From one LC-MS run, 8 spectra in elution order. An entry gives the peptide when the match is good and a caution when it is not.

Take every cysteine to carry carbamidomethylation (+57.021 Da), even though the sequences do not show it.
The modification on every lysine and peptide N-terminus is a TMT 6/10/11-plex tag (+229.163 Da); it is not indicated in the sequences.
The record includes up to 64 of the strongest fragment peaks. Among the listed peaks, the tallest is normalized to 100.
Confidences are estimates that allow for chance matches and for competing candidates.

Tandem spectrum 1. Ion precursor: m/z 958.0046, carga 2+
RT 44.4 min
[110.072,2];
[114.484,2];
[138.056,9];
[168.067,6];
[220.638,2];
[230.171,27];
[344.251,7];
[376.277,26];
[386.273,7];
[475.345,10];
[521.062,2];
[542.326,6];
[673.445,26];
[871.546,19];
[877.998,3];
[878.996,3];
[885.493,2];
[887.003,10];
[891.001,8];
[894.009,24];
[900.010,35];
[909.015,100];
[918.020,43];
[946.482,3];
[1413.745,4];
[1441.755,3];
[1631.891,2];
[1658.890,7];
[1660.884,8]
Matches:
  RSS[+79.9663]TSSEPTPTVK (35%)
  RS[+79.9663]STSSEPTPTVK (20%)
  RSSTSS[+79.9663]EPTPTVK (20%)
  RSSTS[+79.9663]SEPTPTVK (15%)
Species: Mus musculus
Ion assignments (top candidate):
[110.072,2] <?>;
[114.484,2] <?>;
[138.056,9] <?>;
[168.067,6] <?>;
[220.638,2] <?>;
[230.171,27] <cleaved tag>;
[344.251,7] <?>;
[376.277,26] <y1>;
[386.273,7] <b1>;
[475.345,10] <y2>;
[521.062,2] <?>;
[542.326,6] <b3-H3PO4>;
[673.445,26] <y4>;
[871.546,19] <y6>;
[877.998,3] <?>;
[878.996,3] <?>;
[885.493,2] <?>;
[887.003,10] <?>;
[891.001,8] <?>;
[894.009,24] <?>;
[900.010,35] <?>;
[909.015,100] <parent-H3PO4++>;
[918.020,43] <?>;
[946.482,3] <b7-H3PO4>;
[1413.745,4] <?>;
[1441.755,3] <b12-H3PO4>;
[1631.891,2] <?>;
[1658.890,7] <?>;
[1660.884,8] <?>

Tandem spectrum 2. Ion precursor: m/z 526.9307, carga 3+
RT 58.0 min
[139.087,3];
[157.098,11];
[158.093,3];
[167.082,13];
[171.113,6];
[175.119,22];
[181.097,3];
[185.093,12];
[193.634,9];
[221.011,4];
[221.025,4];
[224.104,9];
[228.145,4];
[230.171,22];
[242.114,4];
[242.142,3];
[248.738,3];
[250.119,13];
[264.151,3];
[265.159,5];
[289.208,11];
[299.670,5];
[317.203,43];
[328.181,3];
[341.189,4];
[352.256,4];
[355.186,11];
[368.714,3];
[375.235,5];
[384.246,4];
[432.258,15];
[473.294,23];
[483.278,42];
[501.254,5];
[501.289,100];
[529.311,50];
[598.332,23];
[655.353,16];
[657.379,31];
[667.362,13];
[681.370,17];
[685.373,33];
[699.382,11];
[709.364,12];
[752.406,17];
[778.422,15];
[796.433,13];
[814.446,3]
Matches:
  SPSPSPTS[+79.9663]PGSLR (85%)
  SPSPSPT[+79.9663]SPGSLR (10%)
Theoretical neutral mass: 1577.7653 Da | Species: Mus musculus
Ion assignments (top candidate):
[139.087,3] <?>;
[157.098,11] <internal-PS-CO>;
[158.093,3] <y1-NH3>;
[167.082,13] <internal-PS-H2O>;
[171.113,6] <?>;
[175.119,22] <y1>;
[181.097,3] <?>;
[185.093,12] <internal-PS>;
[193.634,9] <?>;
[221.011,4] <?>;
[221.025,4] <?>;
[224.104,9] <internal-PGS-H2O>;
[228.145,4] <?>;
[230.171,22] <cleaved tag>;
[242.114,4] <internal-PGS>;
[242.142,3] <?>;
[248.738,3] <?>;
[250.119,13] <?>;
[264.151,3] <?>;
[265.159,5] <y5++>;
[289.208,11] <a1>;
[299.670,5] <y6-H3PO4++>;
[317.203,43] <b1>;
[328.181,3] <?>;
[341.189,4] <?>;
[352.256,4] <?>;
[355.186,11] <?>;
[368.714,3] <?>;
[375.235,5] <y3>;
[384.246,4] <?>;
[432.258,15] <y4>;
[473.294,23] <a3>;
[483.278,42] <b3-H2O>;
[501.254,5] <?>;
[501.289,100] <b3>;
[529.311,50] <y5>;
[598.332,23] <?>;
[655.353,16] <?>;
[657.379,31] <a5>;
[667.362,13] <b5-H2O>;
[681.370,17] <?>;
[685.373,33] <b5>;
[699.382,11] <y7-H3PO4>;
[709.364,12] <?>;
[752.406,17] <?>;
[778.422,15] <?>;
[796.433,13] <y8-H3PO4>;
[814.446,3] <?>

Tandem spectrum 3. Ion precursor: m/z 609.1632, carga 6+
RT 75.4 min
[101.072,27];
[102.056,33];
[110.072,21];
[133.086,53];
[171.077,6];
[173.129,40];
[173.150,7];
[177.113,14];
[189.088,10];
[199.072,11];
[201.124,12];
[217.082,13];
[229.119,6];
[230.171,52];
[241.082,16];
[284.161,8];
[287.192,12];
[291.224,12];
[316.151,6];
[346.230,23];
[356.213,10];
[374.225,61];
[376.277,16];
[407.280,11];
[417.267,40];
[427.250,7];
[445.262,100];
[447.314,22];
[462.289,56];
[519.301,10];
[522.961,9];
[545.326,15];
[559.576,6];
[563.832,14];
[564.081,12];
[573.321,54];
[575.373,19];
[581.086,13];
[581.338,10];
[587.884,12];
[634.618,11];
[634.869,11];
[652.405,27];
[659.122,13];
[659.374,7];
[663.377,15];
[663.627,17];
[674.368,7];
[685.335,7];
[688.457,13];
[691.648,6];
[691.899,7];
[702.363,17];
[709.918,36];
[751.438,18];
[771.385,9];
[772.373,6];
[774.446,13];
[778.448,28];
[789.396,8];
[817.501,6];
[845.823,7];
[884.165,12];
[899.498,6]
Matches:
  GSAQESLDTIS[+79.9663]PKNQHDEKELQAK (70%)
  GSAQESLDT[+79.9663]ISPKNQHDEKELQAK (25%)
Species: Mus musculus
Ion assignments (top candidate):
[101.072,27] <imm. Q>;
[102.056,33] <imm. E>;
[110.072,21] <imm. H>;
[133.086,53] <?>;
[171.077,6] <?>;
[173.129,40] <internal-SL-CO>;
[173.150,7] <?>;
[177.113,14] <?>;
[189.088,10] <internal-ES-CO>;
[199.072,11] <internal-ES-H2O>;
[201.124,12] <internal-SL>;
[217.082,13] <internal-ES>;
[229.119,6] <internal-LD>;
[230.171,52] <cleaved tag>;
[241.082,16] <?>;
[284.161,8] <?>;
[287.192,12] <b1>;
[291.224,12] <?>;
[316.151,6] <internal-SLD>;
[346.230,23] <a2>;
[356.213,10] <b2-H2O>;
[374.225,61] <b2>;
[376.277,16] <y1>;
[407.280,11] <?>;
[417.267,40] <a3>;
[427.250,7] <b3-H2O>;
[445.262,100] <b3>;
[447.314,22] <y2>;
[462.289,56] <?>;
[519.301,10] <y9+++>;
[522.961,9] <?>;
[545.326,15] <a4>;
[559.576,6] <?>;
[563.832,14] <?>;
[564.081,12] <?>;
[573.321,54] <b4>;
[575.373,19] <y3>;
[581.086,13] <?>;
[581.338,10] <?>;
[587.884,12] <y6++>;
[634.618,11] <?>;
[634.869,11] <?>;
[652.405,27] <y7++>;
[659.122,13] <?>;
[659.374,7] <?>;
[663.377,15] <?>;
[663.627,17] <?>;
[674.368,7] <a5>;
[685.335,7] <b5-NH3>;
[688.457,13] <y4>;
[691.648,6] <?>;
[691.899,7] <?>;
[702.363,17] <b5>;
[709.918,36] <y8++>;
[751.438,18] <y13+++>;
[771.385,9] <b6-H2O>;
[772.373,6] <b6-NH3>;
[774.446,13] <?>;
[778.448,28] <y9++>;
[789.396,8] <b6>;
[817.501,6] <y5>;
[845.823,7] <?>;
[884.165,12] <?>;
[899.498,6] <y11++>

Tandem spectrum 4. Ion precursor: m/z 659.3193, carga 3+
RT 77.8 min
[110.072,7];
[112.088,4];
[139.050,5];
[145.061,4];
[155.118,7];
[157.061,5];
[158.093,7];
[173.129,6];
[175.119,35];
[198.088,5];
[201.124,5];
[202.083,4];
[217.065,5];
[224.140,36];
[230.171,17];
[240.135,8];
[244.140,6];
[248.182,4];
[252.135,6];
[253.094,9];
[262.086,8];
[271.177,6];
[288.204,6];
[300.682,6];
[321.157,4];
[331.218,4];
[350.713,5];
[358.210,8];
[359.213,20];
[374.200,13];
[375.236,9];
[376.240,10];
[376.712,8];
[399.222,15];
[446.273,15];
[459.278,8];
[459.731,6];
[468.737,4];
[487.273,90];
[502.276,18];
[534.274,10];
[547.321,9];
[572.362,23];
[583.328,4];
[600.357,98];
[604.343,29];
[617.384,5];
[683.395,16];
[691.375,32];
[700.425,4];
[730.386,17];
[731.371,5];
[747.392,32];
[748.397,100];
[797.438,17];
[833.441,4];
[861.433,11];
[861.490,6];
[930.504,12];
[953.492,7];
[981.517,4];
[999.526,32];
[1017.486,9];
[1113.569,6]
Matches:
  EQLM[+15.9949]NSS[+79.9663]LGSGTASLR (85%)
  EQLM[+15.9949]NS[+79.9663]SLGSGTASLR (15%)
Theoretical neutral mass: 1974.9285 Da | Species: Mus musculus
Ion assignments (top candidate):
[110.072,7] <?>;
[112.088,4] <imm. R-NH3>;
[139.050,5] <?>;
[145.061,4] <internal-GS>;
[155.118,7] <?>;
[157.061,5] <?>;
[158.093,7] <y1-NH3>;
[173.129,6] <internal-SL-CO>;
[175.119,35] <y1>;
[198.088,5] <?>;
[201.124,5] <internal-SL>;
[202.083,4] <internal-NS>;
[217.065,5] <?>;
[224.140,36] <?>;
[230.171,17] <cleaved tag>;
[240.135,8] <?>;
[244.140,6] <?>;
[248.182,4] <?>;
[252.135,6] <?>;
[253.094,9] <?>;
[262.086,8] <internal-M[+15.9949]N>;
[271.177,6] <y2-NH3>;
[288.204,6] <y2>;
[300.682,6] <?>;
[321.157,4] <?>;
[331.218,4] <a1>;
[350.713,5] <?>;
[358.210,8] <y3-NH3>;
[359.213,20] <b1>;
[374.200,13] <?>;
[375.236,9] <y3>;
[376.240,10] <?>;
[376.712,8] <?>;
[399.222,15] <?>;
[446.273,15] <y4>;
[459.278,8] <a2>;
[459.731,6] <?>;
[468.737,4] <?>;
[487.273,90] <b2>;
[502.276,18] <?>;
[534.274,10] <?>;
[547.321,9] <y5>;
[572.362,23] <a3>;
[583.328,4] <b3-NH3>;
[600.357,98] <b3>;
[604.343,29] <y6>;
[617.384,5] <?>;
[683.395,16] <b4-CH4SO>;
[691.375,32] <y7>;
[700.425,4] <?>;
[730.386,17] <y8-H2O>;
[731.371,5] <y8-NH3>;
[747.392,32] <b4>;
[748.397,100] <y8>;
[797.438,17] <b5-CH4SO>;
[833.441,4] <a5>;
[861.433,11] <b5>;
[861.490,6] <?>;
[930.504,12] <y10-H3PO4>;
[953.492,7] <?>;
[981.517,4] <?>;
[999.526,32] <?>;
[1017.486,9] <b7-H3PO4>;
[1113.569,6] <?>

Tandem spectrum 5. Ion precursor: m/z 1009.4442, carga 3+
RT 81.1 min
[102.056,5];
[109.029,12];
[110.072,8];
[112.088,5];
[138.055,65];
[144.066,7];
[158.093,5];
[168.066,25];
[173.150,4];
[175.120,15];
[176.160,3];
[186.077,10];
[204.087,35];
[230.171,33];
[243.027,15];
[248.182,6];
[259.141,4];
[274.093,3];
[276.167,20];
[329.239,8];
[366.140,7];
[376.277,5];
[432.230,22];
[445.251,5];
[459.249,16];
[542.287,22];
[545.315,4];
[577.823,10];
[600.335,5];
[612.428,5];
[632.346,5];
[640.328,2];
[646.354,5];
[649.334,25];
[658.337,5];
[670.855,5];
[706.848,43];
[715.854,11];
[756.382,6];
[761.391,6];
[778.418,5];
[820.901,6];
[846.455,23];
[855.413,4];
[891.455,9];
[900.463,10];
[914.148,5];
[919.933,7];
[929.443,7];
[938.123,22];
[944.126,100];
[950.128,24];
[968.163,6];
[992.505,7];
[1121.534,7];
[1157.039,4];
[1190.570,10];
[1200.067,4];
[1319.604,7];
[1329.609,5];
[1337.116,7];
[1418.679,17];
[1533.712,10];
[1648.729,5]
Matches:
  SDISERPS[+79.9663]VDDVES[+79.9663]ETGSTGALETR (98%)
Theoretical neutral mass: 3025.3005 Da
Ion assignments:
[102.056,5] <imm. E>;
[109.029,12] <?>;
[110.072,8] <?>;
[112.088,5] <imm. R-NH3>;
[138.055,65] <?>;
[144.066,7] <?>;
[158.093,5] <y1-NH3>;
[168.066,25] <?>;
[173.150,4] <?>;
[175.120,15] <y1>;
[176.160,3] <?>;
[186.077,10] <?>;
[204.087,35] <?>;
[230.171,33] <cleaved tag>;
[243.027,15] <?>;
[248.182,6] <?>;
[259.141,4] <y2-NH3>;
[274.093,3] <?>;
[276.167,20] <y2>;
[329.239,8] <?>;
[366.140,7] <?>;
[376.277,5] <?>;
[432.230,22] <b2>;
[445.251,5] <?>;
[459.249,16] <b6++>;
[542.287,22] <b8-H3PO4++>;
[545.315,4] <b3>;
[577.823,10] <?>;
[600.335,5] <?>;
[612.428,5] <?>;
[632.346,5] <b4>;
[640.328,2] <?>;
[646.354,5] <y6>;
[649.334,25] <b10-H3PO4++>;
[658.337,5] <?>;
[670.855,5] <?>;
[706.848,43] <b11-H3PO4++>;
[715.854,11] <?>;
[756.382,6] <b12-H3PO4++>;
[761.391,6] <b5>;
[778.418,5] <?>;
[820.901,6] <b13-H3PO4++>;
[846.455,23] <?>;
[855.413,4] <?>;
[891.455,9] <y9>;
[900.463,10] <b6-NH3>;
[914.148,5] <?>;
[919.933,7] <?>;
[929.443,7] <?>;
[938.123,22] <?>;
[944.126,100] <?>;
[950.128,24] <?>;
[968.163,6] <?>;
[992.505,7] <y10>;
[1121.534,7] <?>;
[1157.039,4] <?>;
[1190.570,10] <y12-H3PO4>;
[1200.067,4] <?>;
[1319.604,7] <y13-H3PO4>;
[1329.609,5] <?>;
[1337.116,7] <?>;
[1418.679,17] <y14-H3PO4>;
[1533.712,10] <y15-H3PO4>;
[1648.729,5] <y16-H3PO4>

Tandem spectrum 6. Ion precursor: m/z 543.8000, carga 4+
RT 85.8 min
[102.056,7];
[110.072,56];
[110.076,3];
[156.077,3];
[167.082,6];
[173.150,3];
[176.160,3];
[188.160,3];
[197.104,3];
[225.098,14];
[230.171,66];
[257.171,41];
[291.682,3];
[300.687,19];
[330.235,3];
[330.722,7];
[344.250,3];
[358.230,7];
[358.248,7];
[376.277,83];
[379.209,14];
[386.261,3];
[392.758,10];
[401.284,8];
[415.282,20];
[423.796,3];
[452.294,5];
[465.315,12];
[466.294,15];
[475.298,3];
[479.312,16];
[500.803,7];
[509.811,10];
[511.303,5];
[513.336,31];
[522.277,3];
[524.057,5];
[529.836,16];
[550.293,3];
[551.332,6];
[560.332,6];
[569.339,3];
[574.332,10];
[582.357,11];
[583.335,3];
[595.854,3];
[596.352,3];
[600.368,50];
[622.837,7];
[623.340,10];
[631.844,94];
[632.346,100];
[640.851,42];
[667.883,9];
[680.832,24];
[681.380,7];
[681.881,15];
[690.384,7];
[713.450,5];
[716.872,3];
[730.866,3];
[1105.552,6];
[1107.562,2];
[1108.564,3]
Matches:
  QKS[+79.9663]FSEDVISHK (85%)
  QKSFS[+79.9663]EDVISHK (15%)
Theoretical neutral mass: 2171.1596 Da | Species: Mus musculus
Ion assignments (top candidate):
[102.056,7] <imm. E>;
[110.072,56] <imm. H>;
[110.076,3] <?>;
[156.077,3] <?>;
[167.082,6] <?>;
[173.150,3] <?>;
[176.160,3] <?>;
[188.160,3] <?>;
[197.104,3] <internal-SH-CO>;
[225.098,14] <internal-SH>;
[230.171,66] <cleaved tag>;
[257.171,41] <y2++>;
[291.682,3] <y3-H2O++>;
[300.687,19] <y3++>;
[330.235,3] <a1>;
[330.722,7] <?>;
[344.250,3] <?>;
[358.230,7] <b1>;
[358.248,7] <b2++>;
[376.277,83] <y1>;
[379.209,14] <?>;
[386.261,3] <?>;
[392.758,10] <b3-H3PO4++>;
[401.284,8] <?>;
[415.282,20] <?>;
[423.796,3] <?>;
[452.294,5] <?>;
[465.315,12] <?>;
[466.294,15] <b4-H3PO4++>;
[475.298,3] <?>;
[479.312,16] <?>;
[500.803,7] <?>;
[509.811,10] <b5-H3PO4++>;
[511.303,5] <?>;
[513.336,31] <y2>;
[522.277,3] <?>;
[524.057,5] <?>;
[529.836,16] <?>;
[550.293,3] <?>;
[551.332,6] <?>;
[560.332,6] <?>;
[569.339,3] <?>;
[574.332,10] <b6-H3PO4++>;
[582.357,11] <y3-H2O>;
[583.335,3] <y3-NH3>;
[595.854,3] <?>;
[596.352,3] <?>;
[600.368,50] <y3>;
[622.837,7] <?>;
[623.340,10] <?>;
[631.844,94] <b7-H3PO4++>;
[632.346,100] <b7-H3PO4++ 13C>;
[640.851,42] <?>;
[667.883,9] <?>;
[680.832,24] <b7++>;
[681.380,7] <b8-H3PO4++>;
[681.881,15] <?>;
[690.384,7] <?>;
[713.450,5] <y4>;
[716.872,3] <?>;
[730.866,3] <?>;
[1105.552,6] <?>;
[1107.562,2] <?>;
[1108.564,3] <?>

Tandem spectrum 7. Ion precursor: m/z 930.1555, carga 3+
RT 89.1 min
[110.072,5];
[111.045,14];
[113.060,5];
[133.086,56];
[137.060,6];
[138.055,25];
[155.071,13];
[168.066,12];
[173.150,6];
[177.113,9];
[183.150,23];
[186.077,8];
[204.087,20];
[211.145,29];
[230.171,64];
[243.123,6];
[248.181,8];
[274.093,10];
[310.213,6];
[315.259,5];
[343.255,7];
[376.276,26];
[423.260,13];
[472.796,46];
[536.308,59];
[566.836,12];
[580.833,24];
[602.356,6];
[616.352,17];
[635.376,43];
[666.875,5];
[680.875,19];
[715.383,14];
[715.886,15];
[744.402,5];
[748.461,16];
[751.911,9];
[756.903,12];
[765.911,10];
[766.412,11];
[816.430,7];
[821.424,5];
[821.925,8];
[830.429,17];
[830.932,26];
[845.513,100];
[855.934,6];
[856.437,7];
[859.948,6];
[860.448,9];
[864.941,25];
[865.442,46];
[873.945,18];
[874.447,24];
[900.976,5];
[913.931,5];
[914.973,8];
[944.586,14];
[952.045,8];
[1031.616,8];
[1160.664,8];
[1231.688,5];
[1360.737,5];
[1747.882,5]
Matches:
  LKEDSEAESTES[+79.9663]VPLVCK (75%)
  LKEDSEAES[+79.9663]TESVPLVCK (20%)
Species: Mus musculus
Ion assignments (top candidate):
[110.072,5] <?>;
[111.045,14] <?>;
[113.060,5] <?>;
[133.086,56] <?>;
[137.060,6] <?>;
[138.055,25] <?>;
[155.071,13] <?>;
[168.066,12] <?>;
[173.150,6] <?>;
[177.113,9] <?>;
[183.150,23] <internal-PL-CO>;
[186.077,8] <?>;
[204.087,20] <?>;
[211.145,29] <internal-PL>;
[230.171,64] <cleaved tag>;
[243.123,6] <?>;
[248.181,8] <?>;
[274.093,10] <?>;
[310.213,6] <internal-VPL>;
[315.259,5] <a1>;
[343.255,7] <b1>;
[376.276,26] <y1>;
[423.260,13] <y5++>;
[472.796,46] <b4++>;
[536.308,59] <y2>;
[566.836,12] <?>;
[580.833,24] <b6++>;
[602.356,6] <?>;
[616.352,17] <b7++>;
[635.376,43] <y3>;
[666.875,5] <?>;
[680.875,19] <b8++>;
[715.383,14] <b9-H2O++>;
[715.886,15] <b9-H2O++ 13C>;
[744.402,5] <?>;
[748.461,16] <y4>;
[751.911,9] <?>;
[756.903,12] <?>;
[765.911,10] <b10-H2O++>;
[766.412,11] <b10-H2O++ 13C>;
[816.430,7] <?>;
[821.424,5] <?>;
[821.925,8] <?>;
[830.429,17] <b11-H2O++>;
[830.932,26] <b11-H2O++ 13C>;
[845.513,100] <y5>;
[855.934,6] <?>;
[856.437,7] <?>;
[859.948,6] <?>;
[860.448,9] <?>;
[864.941,25] <?>;
[865.442,46] <?>;
[873.945,18] <b12-H3PO4++>;
[874.447,24] <b12-H3PO4++ 13C>;
[900.976,5] <?>;
[913.931,5] <b12-H2O++>;
[914.973,8] <?>;
[944.586,14] <b4>;
[952.045,8] <?>;
[1031.616,8] <b5>;
[1160.664,8] <b6>;
[1231.688,5] <b7>;
[1360.737,5] <b8>;
[1747.882,5] <?>

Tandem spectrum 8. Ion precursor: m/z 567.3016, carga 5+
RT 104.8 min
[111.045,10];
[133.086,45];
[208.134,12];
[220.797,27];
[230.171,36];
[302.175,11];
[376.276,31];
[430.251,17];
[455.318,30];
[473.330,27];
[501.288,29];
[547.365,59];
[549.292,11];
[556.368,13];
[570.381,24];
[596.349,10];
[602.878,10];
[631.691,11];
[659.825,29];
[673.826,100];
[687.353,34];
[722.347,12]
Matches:
  EAAADTSGREEPPTPKS[+79.9663]PPK (50%)
  EAAADTSGREEPPT[+79.9663]PKSPPK (40%)
Species: Mus musculus
Ion assignments (top candidate):
[111.045,10] <?>;
[133.086,45] <?>;
[208.134,12] <?>;
[220.797,27] <?>;
[230.171,36] <cleaved tag>;
[302.175,11] <?>;
[376.276,31] <y1>;
[430.251,17] <b2>;
[455.318,30] <y2-H2O>;
[473.330,27] <y2>;
[501.288,29] <b3>;
[547.365,59] <y6-H3PO4++>;
[549.292,11] <?>;
[556.368,13] <internal-TPK>;
[570.381,24] <y3>;
[596.349,10] <y6++>;
[602.878,10] <?>;
[631.691,11] <?>;
[659.825,29] <?>;
[673.826,100] <b11++>;
[687.353,34] <b5>;
[722.347,12] <b12++>

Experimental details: In terms of species, the sample is from Mus musculus. Experimental condition: method: TMT labelled, phosphopeptide enrichment, LC-MS/MS. The digesting enzyme was trypsin. Fragmentation used: HCD.